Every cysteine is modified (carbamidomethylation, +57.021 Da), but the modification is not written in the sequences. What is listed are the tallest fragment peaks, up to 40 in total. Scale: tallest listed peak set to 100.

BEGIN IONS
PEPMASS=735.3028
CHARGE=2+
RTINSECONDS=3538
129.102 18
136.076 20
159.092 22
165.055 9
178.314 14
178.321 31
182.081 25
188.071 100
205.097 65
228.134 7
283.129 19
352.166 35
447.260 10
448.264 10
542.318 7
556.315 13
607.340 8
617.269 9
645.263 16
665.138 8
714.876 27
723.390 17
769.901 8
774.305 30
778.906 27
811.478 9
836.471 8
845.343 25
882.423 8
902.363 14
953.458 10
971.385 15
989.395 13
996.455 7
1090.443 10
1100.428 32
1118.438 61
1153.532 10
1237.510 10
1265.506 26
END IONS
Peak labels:
205.097 y1 +W
352.166 y2 +F
645.263 b6
774.305 b7 +E
845.343 b8 +A
902.363 b9 +G
989.395 b10 +S
1118.438 b11 +E
1265.506 b12 +F
971.385 b10-18
1100.428 b11-18
617.269 a6
1090.443 a11
1237.510 a12
136.076 imm(Y)
159.092 imm(W)
Peptide call: AN(deam)GTYHEAGSEFW, probable, 95%
PTMs: deamidation on N2; Molecular formula: C66H84N16O23; Precursor error: +1.0 ppm; Matched intensity: 50%; Order not fixed by the main ion series: A1-H6

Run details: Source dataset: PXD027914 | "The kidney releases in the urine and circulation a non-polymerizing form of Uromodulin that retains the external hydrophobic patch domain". The sample is from Homo sapiens. Sample conditions: method: Orbitrap Fusion Lumos, chymotrypsin digest, EThcD. The peptides come from proteins digested with chymotrypsin. Fragmentation mode: HCD.